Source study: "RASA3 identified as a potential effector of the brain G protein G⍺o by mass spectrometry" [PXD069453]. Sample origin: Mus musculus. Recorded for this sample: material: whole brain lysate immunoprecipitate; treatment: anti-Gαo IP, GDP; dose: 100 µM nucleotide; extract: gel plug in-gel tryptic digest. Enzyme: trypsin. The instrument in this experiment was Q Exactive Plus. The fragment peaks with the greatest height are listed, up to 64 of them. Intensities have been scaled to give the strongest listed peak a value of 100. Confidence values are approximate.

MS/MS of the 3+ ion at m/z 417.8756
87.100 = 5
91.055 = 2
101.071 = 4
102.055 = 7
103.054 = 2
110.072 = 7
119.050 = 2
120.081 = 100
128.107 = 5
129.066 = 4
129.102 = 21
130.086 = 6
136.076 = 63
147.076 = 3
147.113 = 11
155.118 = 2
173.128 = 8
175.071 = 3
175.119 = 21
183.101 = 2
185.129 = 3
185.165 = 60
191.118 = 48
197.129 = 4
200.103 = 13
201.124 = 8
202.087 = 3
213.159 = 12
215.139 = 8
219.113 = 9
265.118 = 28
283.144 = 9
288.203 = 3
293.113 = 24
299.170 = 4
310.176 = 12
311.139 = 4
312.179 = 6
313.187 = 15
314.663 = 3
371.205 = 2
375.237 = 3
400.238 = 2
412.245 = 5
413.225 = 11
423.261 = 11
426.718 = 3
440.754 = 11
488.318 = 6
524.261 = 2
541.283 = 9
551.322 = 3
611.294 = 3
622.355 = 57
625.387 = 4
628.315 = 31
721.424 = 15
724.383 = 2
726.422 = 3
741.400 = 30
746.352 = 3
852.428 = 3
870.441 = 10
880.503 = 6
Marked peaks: y1 at 175.12, y2 at 312.18, y3 at 413.23, y4 at 541.28, y5 at 628.32, y5++ at 314.66, y6 at 741.40, y6++ at 371.21, y7 at 870.44, b2 at 219.11, y4-NH3 at 524.26, y5-NH3 at 611.29, y7-H2O at 852.43, y7-H2O++ at 426.72, a2 at 191.12, internal-LS-CO at 173.13, internal-LS at 201.12, internal-YE-CO at 265.12, internal-FY-CO at 283.14, internal-YE at 293.11, internal-FY at 311.14, imm. Q at 101.07, imm. E at 102.06, imm. H at 110.07, imm. F at 120.08, imm. Y at 136.08
Putative IDs: {"AFYELSQTHR": "very high, 99%"}
Elemental formula: C56H82N16O17; Bonds covered: 8 of 9; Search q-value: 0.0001; Precursor neutral mass: 1250.605 Da; Order not fixed by the main ion series: A1-F2
Likely interfering peptide: LVAQLYK (2+), giving y1 at 147.11, b2 at 213.16, y2 at 310.18, y3 at 423.26, y4 at 551.32, y5 at 622.36, y6 at 721.42